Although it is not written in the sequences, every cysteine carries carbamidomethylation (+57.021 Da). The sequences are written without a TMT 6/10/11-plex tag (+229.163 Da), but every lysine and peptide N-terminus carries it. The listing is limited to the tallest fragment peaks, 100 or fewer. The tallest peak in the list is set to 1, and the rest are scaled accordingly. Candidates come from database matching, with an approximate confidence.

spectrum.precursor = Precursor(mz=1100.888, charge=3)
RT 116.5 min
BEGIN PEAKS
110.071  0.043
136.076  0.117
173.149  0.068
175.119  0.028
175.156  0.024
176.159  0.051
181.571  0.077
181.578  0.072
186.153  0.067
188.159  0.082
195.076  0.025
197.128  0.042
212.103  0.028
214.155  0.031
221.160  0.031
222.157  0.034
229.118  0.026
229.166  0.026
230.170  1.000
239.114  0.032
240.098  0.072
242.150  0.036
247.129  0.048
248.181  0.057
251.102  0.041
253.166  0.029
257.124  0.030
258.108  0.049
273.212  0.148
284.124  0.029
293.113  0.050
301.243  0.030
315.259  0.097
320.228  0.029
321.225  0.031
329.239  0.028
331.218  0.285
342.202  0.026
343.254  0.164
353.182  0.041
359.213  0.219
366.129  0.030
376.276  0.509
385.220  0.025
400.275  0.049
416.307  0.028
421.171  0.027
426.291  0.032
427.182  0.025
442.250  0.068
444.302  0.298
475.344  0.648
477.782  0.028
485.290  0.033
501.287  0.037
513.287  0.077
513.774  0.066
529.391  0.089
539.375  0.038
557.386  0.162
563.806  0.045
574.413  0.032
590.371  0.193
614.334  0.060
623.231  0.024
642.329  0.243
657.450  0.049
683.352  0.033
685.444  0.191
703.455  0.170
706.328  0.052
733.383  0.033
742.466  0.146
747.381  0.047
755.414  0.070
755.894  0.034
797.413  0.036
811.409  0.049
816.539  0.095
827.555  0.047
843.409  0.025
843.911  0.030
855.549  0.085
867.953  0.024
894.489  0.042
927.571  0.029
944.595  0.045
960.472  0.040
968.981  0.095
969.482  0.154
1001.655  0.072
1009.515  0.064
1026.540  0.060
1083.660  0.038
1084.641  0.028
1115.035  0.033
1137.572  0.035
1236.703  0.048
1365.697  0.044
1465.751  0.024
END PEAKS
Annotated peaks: y1 +K at 376.276 | y2 +V at 475.344 | y3 +D at 590.371 | y4 +L at 703.455 | y5 +L at 816.539 | y6 +Q at 944.595 | y8 +YE at 1236.703 | b1 +E at 359.213 | b4 +M(ox)AE at 706.328 | y4-H2O at 685.444 | y6-NH3 at 927.571 | b2-CH4SO at 442.250 | b3-CH4SO at 513.287 | b4-CH4SO at 642.329 | b5-CH4SO at 755.414 | b7-CH4SO at 1026.540 | a1 at 331.218 | int(LLD) at 342.202 | int(SDY) at 366.129 | int(IRD) at 385.220 | int(YEQ) at 421.171 | Imm-Y at 136.076 | intact tag at 230.170
Peptide: EM(ox)AEIRDQM(ox)QQQLSDYEQLLDVK, probability 0.90
Calculated mass: 3299.6419 Da; Bonds covered: 9 of 22; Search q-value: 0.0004; Taxon: Mus musculus; Measured neutral mass: 3299.642 Da; Order not fixed by the main ion series: M2-E4, I5-D15, Y16-E17

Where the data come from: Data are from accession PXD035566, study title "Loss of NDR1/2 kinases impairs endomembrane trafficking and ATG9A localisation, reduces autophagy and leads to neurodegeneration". Origin (species): Mus musculus. The proteins had been digested by trypsin. The instrument in this experiment was Orbitrap Eclipse; ions were fragmented by HCD.